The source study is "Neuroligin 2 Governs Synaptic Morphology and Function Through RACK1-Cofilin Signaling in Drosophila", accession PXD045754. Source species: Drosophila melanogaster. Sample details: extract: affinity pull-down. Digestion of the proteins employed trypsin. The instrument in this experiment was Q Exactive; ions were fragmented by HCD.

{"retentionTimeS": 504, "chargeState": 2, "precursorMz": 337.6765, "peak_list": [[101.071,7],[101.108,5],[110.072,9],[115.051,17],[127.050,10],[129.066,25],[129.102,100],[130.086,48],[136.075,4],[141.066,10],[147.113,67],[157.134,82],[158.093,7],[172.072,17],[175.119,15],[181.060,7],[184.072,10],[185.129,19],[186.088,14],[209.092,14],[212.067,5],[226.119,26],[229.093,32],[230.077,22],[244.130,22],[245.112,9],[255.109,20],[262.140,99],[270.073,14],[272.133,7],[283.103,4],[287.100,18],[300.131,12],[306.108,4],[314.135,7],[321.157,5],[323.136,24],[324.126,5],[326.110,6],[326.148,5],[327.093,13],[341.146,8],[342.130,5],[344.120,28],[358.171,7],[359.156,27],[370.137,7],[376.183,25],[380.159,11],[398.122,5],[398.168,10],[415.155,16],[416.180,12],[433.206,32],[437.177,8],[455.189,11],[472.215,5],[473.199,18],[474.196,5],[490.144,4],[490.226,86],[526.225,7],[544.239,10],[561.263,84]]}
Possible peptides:
- IAGGNDK: 99%
Molecular formula: C27H47N9O11; Error: -1.6 ppm; Matched intensity: 75%; Bonds covered: 6 of 6; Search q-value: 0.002; Measured neutral mass: 673.338 Da; Stretches of unproven order: none
Peaks accounted for: 129.102: y1-18, 262.140: y2, 490.226: y5, 561.263: y6, 157.134: a2, 147.113: y1, 130.086: y1-17, 229.093: internal GGN, 433.206: y4, 344.120: internal GGND, 359.156: y3-17, 376.183: y3, 129.066: internal AG, 244.130: y2-18, 230.077: internal ND, 185.129: b2, 473.199: y5-17, 287.100: internal GND, 172.072: internal GN, 115.051: internal GG, 186.088: internal AGG, 300.131: internal AGGN, 416.180: y4-17, 544.239: y6-17, 245.112: y2-17, 358.171: y3-18, 272.133: y6-18^2, 101.071: internal AG-28, 101.108: imm K, 472.215: y5-18